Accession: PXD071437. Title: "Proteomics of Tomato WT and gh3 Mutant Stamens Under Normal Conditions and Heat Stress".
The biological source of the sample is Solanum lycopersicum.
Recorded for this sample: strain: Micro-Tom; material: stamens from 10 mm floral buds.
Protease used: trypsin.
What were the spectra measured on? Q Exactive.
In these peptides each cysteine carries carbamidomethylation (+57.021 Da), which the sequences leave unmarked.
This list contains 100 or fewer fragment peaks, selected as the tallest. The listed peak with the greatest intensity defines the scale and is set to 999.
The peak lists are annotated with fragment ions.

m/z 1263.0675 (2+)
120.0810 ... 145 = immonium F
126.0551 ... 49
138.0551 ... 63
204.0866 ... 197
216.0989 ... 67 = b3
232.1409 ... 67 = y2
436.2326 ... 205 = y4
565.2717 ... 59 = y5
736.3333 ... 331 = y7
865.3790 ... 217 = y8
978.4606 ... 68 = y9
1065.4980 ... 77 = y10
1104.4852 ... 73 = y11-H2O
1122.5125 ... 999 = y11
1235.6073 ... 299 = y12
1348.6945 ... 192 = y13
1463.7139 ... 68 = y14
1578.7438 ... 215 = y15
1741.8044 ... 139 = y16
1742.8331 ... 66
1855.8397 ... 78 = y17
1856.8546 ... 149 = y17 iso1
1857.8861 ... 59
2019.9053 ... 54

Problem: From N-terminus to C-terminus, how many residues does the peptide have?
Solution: Residue count: 24.

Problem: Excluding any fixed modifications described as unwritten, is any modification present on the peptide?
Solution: No, nothing to report.

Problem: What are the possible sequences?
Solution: SGAFGSYNYDDLIGSLEGNEGFGR
Confidence: almost certain